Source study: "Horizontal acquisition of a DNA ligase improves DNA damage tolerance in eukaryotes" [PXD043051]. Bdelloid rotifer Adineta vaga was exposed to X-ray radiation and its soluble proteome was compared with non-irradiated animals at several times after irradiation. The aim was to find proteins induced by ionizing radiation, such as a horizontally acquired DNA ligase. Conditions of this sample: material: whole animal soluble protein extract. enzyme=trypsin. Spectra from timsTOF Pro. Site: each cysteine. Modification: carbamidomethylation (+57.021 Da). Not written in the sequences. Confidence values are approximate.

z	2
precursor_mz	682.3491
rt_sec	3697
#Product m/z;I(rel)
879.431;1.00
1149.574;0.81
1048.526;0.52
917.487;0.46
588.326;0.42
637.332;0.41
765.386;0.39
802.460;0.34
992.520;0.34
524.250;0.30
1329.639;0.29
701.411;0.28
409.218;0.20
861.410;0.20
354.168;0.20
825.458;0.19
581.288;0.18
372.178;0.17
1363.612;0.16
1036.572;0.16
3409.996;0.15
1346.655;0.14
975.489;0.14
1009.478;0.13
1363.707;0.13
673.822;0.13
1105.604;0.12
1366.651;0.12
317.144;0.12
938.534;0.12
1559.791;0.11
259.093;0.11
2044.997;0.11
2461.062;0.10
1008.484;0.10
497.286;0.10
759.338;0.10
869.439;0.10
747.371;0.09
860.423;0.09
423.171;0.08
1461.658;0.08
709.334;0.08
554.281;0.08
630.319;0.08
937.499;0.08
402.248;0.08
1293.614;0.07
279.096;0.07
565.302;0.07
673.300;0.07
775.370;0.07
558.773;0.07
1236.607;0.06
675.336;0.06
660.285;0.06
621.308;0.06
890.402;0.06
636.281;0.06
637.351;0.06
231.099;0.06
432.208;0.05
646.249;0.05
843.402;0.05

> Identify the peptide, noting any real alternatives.
EELLNQIDFSR - secure

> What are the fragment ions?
{"409.218": "y(3)+", "524.250": "y(4)+", "637.332": "y(5)+", "765.386": "y(6)+", "879.431": "y(7)+", "992.520": "y(8)+", "1105.604": "y(9)+", "259.093": "b(2)+", "372.178": "b(3)+", "975.489": "y(8)-NH3+", "354.168": "b(3)-H2O+", "581.288": "b(5)-H2O+", "231.099": "a(2)+"}
Probably co-isolated: SQTMDTLWNLR [z=2] - b(3)+ 317.144, y(3)+ 402.248, y(4)+ 588.326, y(5)+ 701.411, y(6)+ 802.460, y(7)+ 917.487, y(8)+ 1048.526, y(9)+ 1149.574